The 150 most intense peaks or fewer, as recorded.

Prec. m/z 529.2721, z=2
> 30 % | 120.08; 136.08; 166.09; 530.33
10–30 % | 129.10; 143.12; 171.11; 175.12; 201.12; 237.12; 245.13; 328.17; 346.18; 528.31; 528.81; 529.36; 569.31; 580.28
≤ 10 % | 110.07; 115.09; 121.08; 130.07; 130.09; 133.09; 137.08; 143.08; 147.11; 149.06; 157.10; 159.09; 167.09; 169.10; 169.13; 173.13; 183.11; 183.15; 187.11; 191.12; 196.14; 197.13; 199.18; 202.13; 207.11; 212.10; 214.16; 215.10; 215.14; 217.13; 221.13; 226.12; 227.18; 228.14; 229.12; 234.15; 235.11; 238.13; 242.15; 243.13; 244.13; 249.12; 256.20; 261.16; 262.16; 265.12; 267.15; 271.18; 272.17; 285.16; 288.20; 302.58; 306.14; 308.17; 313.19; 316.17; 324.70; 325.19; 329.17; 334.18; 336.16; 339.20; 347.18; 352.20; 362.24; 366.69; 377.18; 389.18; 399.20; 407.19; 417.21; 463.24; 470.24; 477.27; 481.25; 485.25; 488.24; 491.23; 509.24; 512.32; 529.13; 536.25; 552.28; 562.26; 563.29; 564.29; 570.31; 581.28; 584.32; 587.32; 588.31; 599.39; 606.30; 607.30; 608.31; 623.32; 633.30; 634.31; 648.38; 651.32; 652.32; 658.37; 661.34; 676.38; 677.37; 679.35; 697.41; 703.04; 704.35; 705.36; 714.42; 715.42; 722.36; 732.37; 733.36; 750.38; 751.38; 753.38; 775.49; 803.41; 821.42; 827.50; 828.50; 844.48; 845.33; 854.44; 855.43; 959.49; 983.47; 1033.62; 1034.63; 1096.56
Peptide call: VAAPFTYAAF
Match probability: 98%
Elemental formula: C53H72N10O13; Precursor error: +1.5 ppm; Explained intensity: 54%; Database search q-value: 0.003; Source protein: Uncharacterized protein (GEV33_006682, A0A8J6HK45); Protein positions: 216-225; Taxon: Tenebrio molitor; Order not shown by the fragments: V1-A2, F5-T6
Annotated peaks:
internal AA-28	115.09
imm. F	120.08
imm. F+i	121.08
imm. Y	136.08
imm. Y+i	137.08
internal AA	143.08
a2	143.12
y1	166.09
y1+i	167.09
internal AP	169.10
b2	171.11
internal YA-28	207.11
a3	214.16
internal PF-28	217.13
internal FT-28	221.13
internal YA	235.11
y2	237.12
y2+i	238.13
b3	242.15
internal PF	245.13
internal FT	249.12
internal TY	265.12
internal YAA	306.14
internal APF	316.17
internal PFT-18	328.17
internal PFT-18+i	329.17
internal TYA	336.16
b4	339.20
internal PFT	346.18
internal PFT+i	347.18
internal TYAA	407.19
internal PFTY	509.24
b6-18	569.31
b6-18+i	570.31
internal PFTYA	580.28
internal PFTYA+i	581.28
b6	587.32
internal PFTYAA	651.32
internal PFTYAA+i	652.32
b7-18	732.37
b7	750.38
b7+i	751.38
b8-18	803.41
b8	821.42

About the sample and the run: Taxon: Tenebrio molitor. Proteins were digested with trypsin. Spectra were recorded on Q Exactive HF using HCD fragmentation.